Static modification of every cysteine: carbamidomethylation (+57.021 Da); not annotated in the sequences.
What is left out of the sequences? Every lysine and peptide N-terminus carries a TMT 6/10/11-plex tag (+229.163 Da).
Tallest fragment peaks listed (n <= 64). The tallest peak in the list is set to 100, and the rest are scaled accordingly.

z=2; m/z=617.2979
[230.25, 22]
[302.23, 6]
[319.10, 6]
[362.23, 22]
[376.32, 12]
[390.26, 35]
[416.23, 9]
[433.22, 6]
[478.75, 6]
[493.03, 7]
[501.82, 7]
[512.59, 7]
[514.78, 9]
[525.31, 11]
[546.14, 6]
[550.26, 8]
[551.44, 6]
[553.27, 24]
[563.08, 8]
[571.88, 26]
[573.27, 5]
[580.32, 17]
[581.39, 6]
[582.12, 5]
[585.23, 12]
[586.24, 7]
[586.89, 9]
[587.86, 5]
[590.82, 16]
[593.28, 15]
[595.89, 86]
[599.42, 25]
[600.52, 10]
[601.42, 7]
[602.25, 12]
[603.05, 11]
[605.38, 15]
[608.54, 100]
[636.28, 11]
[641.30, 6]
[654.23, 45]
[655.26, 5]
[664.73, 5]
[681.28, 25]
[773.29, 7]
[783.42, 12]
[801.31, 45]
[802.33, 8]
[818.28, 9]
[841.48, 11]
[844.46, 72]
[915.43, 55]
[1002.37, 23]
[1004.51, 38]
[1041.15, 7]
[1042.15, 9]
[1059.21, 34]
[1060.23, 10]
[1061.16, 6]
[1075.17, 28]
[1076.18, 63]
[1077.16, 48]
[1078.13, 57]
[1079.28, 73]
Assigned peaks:
319.10 → y3 +SGR
433.22 → y4 +N
580.32 → y5 +F
681.28 → y6 +T
844.46 → y7 +Y
390.26 → b1 +C
553.27 → b2 +Y
654.23 → b3 +T
801.31 → b4 +F
915.43 → b5 +N
1002.37 → b6 +S
1059.21 → b7 +G
302.23 → y3-NH3
416.23 → y4-NH3
636.28 → b3-H2O
783.42 → b4-H2O
362.23 → a1
525.31 → a2
773.29 → a4
608.54 → prec-H2O++
581.39 → y5 iso1
655.26 → b3 iso1
802.33 → b4 iso1
1060.23 → b7 iso1
Match: CYTFNSGR
Estimated confidence: 99%
Elemental formula: C50[13C]4H81N14[15N]O16S
Theoretical neutral mass: 1232.5811 Da
Share of listed intensity explained: 45%
Backbone bonds with an ion: 7 of 7
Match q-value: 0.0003
Species: Homo sapiens
Measured neutral mass: 1232.581 Da
Stretches of unproven order: none

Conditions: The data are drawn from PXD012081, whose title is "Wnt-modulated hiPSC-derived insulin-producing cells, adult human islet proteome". Sample: Homo sapiens. Experimental condition: run type: fraction series; material: hiPSC-derived pancreatic endocrine cells and adult pancreatic islets (mixed in TMT pool); extract: basic pH reversed-phase peptide fraction. Digestion enzyme: trypsin. The measurements used Orbitrap Fusion as the mass spectrometer and CID for fragmentation. Expect fragment mass errors of up to 0.5 m/z.